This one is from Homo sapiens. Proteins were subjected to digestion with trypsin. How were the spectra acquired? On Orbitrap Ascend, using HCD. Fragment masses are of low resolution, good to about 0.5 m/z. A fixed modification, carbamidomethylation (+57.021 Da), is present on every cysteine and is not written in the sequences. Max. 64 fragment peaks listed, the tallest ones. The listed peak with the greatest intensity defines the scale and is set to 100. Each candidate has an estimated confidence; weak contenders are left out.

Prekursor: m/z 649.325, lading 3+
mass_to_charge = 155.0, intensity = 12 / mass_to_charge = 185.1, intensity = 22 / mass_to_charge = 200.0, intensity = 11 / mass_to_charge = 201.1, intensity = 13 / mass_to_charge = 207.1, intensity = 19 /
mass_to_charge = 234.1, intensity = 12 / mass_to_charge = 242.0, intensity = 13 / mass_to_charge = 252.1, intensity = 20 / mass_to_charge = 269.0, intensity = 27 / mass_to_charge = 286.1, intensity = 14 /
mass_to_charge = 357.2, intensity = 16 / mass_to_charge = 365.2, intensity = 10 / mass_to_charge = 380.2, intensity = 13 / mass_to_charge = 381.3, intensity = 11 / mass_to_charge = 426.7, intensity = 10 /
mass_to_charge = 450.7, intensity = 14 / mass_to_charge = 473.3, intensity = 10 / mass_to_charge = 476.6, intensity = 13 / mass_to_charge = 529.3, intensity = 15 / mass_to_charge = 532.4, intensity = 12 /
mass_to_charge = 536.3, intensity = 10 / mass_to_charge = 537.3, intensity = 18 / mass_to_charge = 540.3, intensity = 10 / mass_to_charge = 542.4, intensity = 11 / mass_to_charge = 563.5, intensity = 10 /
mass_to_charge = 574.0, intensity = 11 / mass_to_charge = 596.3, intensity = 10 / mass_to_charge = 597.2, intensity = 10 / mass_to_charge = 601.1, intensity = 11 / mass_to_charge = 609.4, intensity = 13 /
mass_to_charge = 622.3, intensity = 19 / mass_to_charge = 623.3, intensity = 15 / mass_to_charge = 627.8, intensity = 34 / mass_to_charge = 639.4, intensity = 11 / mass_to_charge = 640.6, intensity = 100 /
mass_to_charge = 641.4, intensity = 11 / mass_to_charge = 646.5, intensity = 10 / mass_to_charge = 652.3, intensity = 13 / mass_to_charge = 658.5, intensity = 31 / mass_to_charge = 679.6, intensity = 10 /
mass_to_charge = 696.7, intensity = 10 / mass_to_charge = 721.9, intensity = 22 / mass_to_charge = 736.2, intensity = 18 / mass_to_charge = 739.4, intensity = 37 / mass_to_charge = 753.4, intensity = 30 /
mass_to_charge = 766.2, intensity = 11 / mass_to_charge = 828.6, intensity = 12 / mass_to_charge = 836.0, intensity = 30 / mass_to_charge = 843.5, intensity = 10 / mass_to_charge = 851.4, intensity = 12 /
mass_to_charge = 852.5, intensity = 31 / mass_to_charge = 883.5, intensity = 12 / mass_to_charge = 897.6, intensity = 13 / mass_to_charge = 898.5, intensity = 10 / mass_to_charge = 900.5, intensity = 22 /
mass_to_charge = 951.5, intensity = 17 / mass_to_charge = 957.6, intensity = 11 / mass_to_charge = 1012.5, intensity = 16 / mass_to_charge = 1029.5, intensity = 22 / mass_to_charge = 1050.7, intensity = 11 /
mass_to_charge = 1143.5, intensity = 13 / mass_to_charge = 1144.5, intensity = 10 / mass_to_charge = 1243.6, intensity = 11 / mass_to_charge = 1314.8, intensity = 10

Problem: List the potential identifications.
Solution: FQDLGAAYEVLSDSEK(+8)R(+10)
Confidence in the match: confident

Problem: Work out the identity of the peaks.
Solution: 739.4: y6, 852.5: y7, 836.0: y15 2+, 185.1: y1, 721.9: y13 2+, 622.3: y10 2+, 537.3: y4, 951.5: y8, 652.3: y5, 476.6: y8 2+, 1243.6: y10, 426.7: y7 2+, 1314.8: y11

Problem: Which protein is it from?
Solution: DnaJ homolog subfamily B member 11 (DNAJB11, Q9UBS4), residues 67 to 83.